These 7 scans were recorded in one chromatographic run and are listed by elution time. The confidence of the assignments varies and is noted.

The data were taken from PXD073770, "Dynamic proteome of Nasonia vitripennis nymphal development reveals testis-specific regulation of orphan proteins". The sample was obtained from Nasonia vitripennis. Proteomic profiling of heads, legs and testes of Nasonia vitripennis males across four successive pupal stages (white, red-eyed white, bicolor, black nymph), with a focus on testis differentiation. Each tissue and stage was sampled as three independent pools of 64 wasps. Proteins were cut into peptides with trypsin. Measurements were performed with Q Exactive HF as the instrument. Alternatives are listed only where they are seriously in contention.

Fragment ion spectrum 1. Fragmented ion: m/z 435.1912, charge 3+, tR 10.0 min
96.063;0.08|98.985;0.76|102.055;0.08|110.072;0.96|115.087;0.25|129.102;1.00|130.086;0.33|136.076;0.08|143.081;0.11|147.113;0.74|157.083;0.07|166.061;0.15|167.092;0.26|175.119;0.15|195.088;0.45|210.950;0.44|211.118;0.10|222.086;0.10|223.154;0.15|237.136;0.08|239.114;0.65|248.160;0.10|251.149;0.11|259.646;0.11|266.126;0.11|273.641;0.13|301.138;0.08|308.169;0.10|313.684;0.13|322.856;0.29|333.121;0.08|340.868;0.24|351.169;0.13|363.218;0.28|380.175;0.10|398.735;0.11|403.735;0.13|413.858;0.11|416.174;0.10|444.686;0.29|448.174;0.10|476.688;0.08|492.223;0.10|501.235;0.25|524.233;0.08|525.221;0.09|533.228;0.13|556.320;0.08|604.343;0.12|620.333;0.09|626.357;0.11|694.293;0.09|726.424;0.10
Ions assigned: 147.113 [y1] | 351.169 [y3] | 448.174 [y7++] | 476.688 [y8++] | 533.228 [y9++] | 239.114 [b2] | 273.641 [b5++] | 129.102 [y1-H2O] | 130.086 [y1-NH3] | 694.293 [y6-CH4SO] | 416.174 [y7-CH4SO++] | 444.686 [y8-CH4SO++] | 211.118 [a2] | 413.858 [precursor-CH4SO+++] | 308.169 [HLG internal] | 102.055 [immonium E] | 110.072 [immonium H]
ID: THLGHEMM(ox)GM(ox)K
ID confidence: possible, 45%
Alternatives: THLGHEM(ox)MGM(ox)K (possible, 45%); THLGHEM(ox)M(ox)GMK (unlikely, 5%)
Localization is not certain.
From protein: Uncharacterized protein (A0A7M7TCF4)
Neutral mass: 1302.552 Da

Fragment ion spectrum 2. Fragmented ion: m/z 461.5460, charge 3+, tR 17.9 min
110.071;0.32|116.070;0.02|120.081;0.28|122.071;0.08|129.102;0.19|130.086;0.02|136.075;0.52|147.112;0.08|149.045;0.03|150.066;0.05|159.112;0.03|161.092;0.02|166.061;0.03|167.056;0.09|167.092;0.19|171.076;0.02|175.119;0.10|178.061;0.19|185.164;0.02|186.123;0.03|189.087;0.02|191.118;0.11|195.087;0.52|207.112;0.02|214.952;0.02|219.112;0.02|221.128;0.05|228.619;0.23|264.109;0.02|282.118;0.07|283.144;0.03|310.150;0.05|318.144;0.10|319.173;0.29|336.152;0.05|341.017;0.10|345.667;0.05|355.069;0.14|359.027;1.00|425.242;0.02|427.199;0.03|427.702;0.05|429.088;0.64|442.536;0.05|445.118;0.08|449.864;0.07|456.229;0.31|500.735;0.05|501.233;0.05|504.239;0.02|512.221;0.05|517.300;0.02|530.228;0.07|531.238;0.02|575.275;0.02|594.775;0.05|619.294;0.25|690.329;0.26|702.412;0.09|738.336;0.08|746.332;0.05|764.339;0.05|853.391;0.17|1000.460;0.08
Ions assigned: 175.119 [y1] | 319.173 [y3] | 456.229 [y4] | 228.619 [y4++] | 619.294 [y5] | 310.150 [y5++] | 690.329 [y6] | 345.667 [y6++] | 853.391 [y7] | 427.199 [y7++] | 1000.460 [y8] | 500.735 [y8++] | 594.775 [y10++] | 442.536 [y11+++] | 195.087 [b2] | 282.118 [b3] | 530.228 [b5] | 764.339 [b7] | 264.109 [b3-H2O] | 512.221 [b5-H2O] | 746.332 [b7-H2O] | 167.092 [a2] | 161.092 [ST-CO internal] | 171.076 [ST-H2O internal] | 189.087 [ST internal] | 318.144 [STF-H2O internal] | 336.152 [STF internal] | 110.071 [immonium H] | 120.081 [immonium F] | 136.075 [immonium Y] | 501.233 [y8++ isotope]
ID: GHSTFYAYHGSR
ID confidence: confident, 99%
Modifications: none
Calculated monoisotopic mass: 1381.6163 Da
Backbone bonds with an ion: 10 of 11
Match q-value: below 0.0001
From protein: Poly [ADP-ribose] polymerase (A0A7M7T8N1)
Neutral mass: 1381.616 Da

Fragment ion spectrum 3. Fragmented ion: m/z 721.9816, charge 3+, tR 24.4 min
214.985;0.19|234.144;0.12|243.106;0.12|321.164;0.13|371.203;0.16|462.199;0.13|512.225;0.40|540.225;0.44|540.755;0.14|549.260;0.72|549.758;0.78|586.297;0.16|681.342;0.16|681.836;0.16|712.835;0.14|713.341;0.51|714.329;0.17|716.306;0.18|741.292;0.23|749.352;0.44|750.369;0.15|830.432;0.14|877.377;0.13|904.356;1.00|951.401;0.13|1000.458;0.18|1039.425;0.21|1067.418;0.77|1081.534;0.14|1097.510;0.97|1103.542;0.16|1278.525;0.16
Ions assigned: 371.203 [y3] | 586.297 [y5] | 749.352 [y6] | 1000.458 [y9] | 1097.510 [y10] | 549.260 [y10++] | 540.225 [b5] | 741.292 [b8] | 904.356 [b9] | 1067.418 [b10] | 1278.525 [b13] | 512.225 [a5] | 1039.425 [a10] | 716.306 [precursor-NH3+++] | 549.758 [y10++ isotope]
ID: (pyro)-QGAYHGSGYYPGGHYSQSHK
ID confidence: probable, 90%
Modifications: cyclisation to pyroglutamate on the N-terminus
Calculated monoisotopic mass: 2162.9195 Da
Backbone bonds with an ion: 9 of 19
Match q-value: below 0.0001
From protein: Uncharacterized protein (A0A7M7G0T6)
Neutral mass: 2162.923 Da

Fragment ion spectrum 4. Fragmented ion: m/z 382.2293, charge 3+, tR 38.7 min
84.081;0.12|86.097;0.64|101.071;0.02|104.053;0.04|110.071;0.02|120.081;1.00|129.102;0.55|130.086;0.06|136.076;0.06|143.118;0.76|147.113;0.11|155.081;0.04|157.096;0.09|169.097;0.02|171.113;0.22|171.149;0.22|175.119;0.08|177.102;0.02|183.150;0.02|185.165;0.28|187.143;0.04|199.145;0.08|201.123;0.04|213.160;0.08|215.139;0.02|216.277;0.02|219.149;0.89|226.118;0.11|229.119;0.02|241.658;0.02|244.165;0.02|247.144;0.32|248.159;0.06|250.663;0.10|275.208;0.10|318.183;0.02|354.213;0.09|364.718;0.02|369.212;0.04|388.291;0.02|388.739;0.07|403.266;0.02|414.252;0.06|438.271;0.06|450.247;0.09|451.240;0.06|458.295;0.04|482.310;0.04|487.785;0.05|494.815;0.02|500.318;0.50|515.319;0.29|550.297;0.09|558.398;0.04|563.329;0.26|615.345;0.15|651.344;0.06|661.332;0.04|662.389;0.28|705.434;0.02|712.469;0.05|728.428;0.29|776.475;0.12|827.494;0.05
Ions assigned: 147.113 [y1] | 275.208 [y2] | 403.266 [y3] | 500.318 [y4] | 250.663 [y4++] | 615.345 [y5] | 728.428 [y6] | 364.718 [y6++] | 827.494 [y7] | 414.252 [y7++] | 487.785 [y8++] | 171.113 [b2] | 318.183 [b3] | 129.102 [y1-H2O] | 130.086 [y1-NH3] | 482.310 [y4-H2O] | 143.118 [a2] | 185.165 [VI-CO internal] | 201.123 [ID-CO internal] | 213.160 [VI internal] | 219.149 [VF-CO internal] | 226.118 [PQ internal] | 229.119 [ID internal] | 247.144 [VF internal] | 354.213 [PQK internal] | 84.081 [immonium K-NH3] | 86.097 [immonium L/I] | 101.071 [immonium Q] | 120.081 [immonium F]
ID: AVFVIDPQKK
ID confidence: confident, 99%
Modifications: none
Calculated monoisotopic mass: 1143.6652 Da
Backbone bonds with an ion: 8 of 9
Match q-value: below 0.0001
From protein: 1-Cys peroxiredoxin (100117827, A0A7M7H1T5)
Neutral mass: 1143.666 Da

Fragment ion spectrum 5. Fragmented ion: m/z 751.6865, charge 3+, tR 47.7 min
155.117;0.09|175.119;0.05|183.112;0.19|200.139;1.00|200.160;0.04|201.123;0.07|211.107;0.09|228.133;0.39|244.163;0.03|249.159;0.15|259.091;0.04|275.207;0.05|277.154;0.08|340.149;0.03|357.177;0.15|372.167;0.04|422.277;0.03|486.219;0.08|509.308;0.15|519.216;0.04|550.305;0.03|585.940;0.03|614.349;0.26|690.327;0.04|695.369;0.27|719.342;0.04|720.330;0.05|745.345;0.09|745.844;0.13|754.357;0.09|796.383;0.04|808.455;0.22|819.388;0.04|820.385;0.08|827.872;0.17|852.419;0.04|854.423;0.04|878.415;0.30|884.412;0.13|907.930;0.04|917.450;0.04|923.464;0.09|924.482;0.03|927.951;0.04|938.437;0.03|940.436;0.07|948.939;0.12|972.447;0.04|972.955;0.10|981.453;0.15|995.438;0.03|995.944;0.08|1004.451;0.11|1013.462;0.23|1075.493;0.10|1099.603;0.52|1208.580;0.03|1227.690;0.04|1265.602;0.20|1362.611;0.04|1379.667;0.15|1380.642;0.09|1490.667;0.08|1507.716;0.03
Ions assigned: 275.207 [y2] | 422.277 [y3] | 509.308 [y4] | 695.369 [y6] | 808.455 [y7] | 1208.580 [y11] | 1265.602 [y12] | 1379.667 [y13] | 690.327 [y13++] | 1507.716 [y14] | 754.357 [y14++] | 827.872 [y15++] | 884.412 [y16++] | 948.939 [y17++] | 1013.462 [y18++] | 228.133 [b2] | 357.177 [b3] | 486.219 [b4] | 1362.611 [y13-NH3] | 1490.667 [y14-NH3] | 745.345 [y14-H2O++] | 745.844 [y14-NH3++] | 852.419 [y16-CH4SO++] | 940.436 [y17-NH3++] | 1004.451 [y18-H2O++] | 211.107 [b2-NH3] | 340.149 [b3-NH3] | 200.139 [a2] | 259.091 [EE internal]
ID: NLEELM(ox)QNGGNNDLGESFKK
ID confidence: confident, 99%
Modifications: oxidation on M6
Calculated monoisotopic mass: 2252.0379 Da
Backbone bonds with an ion: 13 of 19
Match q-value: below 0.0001
From protein: Peroxin-19 (100122352, A0A7M7GCY9)
Neutral mass: 2252.038 Da

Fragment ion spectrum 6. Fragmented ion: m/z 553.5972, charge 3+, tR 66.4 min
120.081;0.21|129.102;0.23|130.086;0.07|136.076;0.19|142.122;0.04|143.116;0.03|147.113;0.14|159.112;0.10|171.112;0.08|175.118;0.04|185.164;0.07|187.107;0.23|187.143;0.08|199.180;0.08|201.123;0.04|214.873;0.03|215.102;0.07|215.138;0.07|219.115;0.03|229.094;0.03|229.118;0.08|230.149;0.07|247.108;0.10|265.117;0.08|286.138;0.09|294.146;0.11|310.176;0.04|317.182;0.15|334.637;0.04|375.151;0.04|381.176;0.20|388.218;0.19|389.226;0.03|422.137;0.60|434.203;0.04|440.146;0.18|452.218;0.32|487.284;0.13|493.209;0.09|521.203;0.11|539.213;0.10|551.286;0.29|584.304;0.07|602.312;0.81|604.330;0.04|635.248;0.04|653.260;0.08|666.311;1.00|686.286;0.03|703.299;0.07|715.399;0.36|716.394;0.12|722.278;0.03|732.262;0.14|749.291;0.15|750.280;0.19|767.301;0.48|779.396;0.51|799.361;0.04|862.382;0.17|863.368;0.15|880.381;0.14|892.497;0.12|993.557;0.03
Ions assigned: 147.113 [y1] | 294.146 [y2] | 381.176 [y3] | 452.218 [y4] | 551.286 [y5] | 666.311 [y6] | 779.396 [y7] | 892.497 [y8] | 440.146 [b3] | 539.213 [b4] | 653.260 [b5] | 767.301 [b6] | 880.381 [b7] | 129.102 [y1-H2O] | 130.086 [y1-NH3] | 230.149 [y2-CH4SO] | 317.182 [y3-CH4SO] | 388.218 [y4-CH4SO] | 434.203 [y4-H2O] | 487.284 [y5-CH4SO] | 602.312 [y6-CH4SO] | 715.399 [y7-CH4SO] | 422.137 [b3-H2O] | 521.203 [b4-H2O] | 635.248 [b5-H2O] | 703.299 [b6-CH4SO] | 749.291 [b6-H2O] | 750.280 [b6-NH3] | 862.382 [b7-H2O] | 863.368 [b7-NH3] | 265.117 [a2] | 143.116 [VA-CO internal] | 171.112 [VA internal] | 187.107 [DV-CO internal] | 201.123 [ID-CO internal] | 215.102 [DV internal] | 229.094 [NN internal] | 229.118 [ID internal] | 286.138 [DVA internal] | 136.076 [immonium Y]
ID: EYM(ox)VNNLIDVASM(ox)K
ID confidence: confident, 99%
Modifications: oxidation on M3 and oxidation on M13
Calculated monoisotopic mass: 1657.7691 Da
Backbone bonds with an ion: 11 of 13
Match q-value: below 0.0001
From protein: Uncharacterized protein (A0A7M7TCF4)
Neutral mass: 1657.770 Da

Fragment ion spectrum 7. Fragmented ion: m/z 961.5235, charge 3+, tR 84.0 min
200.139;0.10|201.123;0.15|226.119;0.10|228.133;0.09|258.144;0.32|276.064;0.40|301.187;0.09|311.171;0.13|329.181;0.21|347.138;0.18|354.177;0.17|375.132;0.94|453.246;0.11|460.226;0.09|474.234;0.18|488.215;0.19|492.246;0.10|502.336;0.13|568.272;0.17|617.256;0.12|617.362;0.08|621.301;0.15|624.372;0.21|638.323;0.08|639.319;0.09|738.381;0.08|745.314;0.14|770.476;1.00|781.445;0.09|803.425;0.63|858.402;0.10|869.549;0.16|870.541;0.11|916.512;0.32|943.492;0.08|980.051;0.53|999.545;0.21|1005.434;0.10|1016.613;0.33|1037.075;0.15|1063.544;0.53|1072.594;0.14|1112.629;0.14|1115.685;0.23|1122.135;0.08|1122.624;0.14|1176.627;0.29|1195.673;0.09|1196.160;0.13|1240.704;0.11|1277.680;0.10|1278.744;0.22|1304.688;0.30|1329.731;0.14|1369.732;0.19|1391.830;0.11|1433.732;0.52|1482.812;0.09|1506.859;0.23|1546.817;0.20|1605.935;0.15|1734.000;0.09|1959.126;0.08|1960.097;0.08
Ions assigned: nothing assigned
ID: no peptide assigned
Neutral mass: 2881.549 Da
Some peaks fit a peptide that may have been co-isolated: C(cam)DVIEQIM(ox)IGEDTILR/2 at m/z 960.98, with 276.064 [b2] | 375.132 [b3] | 488.215 [b4] | 502.336 [y4] | 617.256 [b5] | 617.362 [y5] | 745.314 [b6] | 803.425 [y7] | 858.402 [b7] | 916.512 [y8] | 1005.434 [b8] | 1063.544 [y9] | 1176.627 [y10] | 1304.688 [y11] | 1433.732 [y12] | 1546.817 [y13]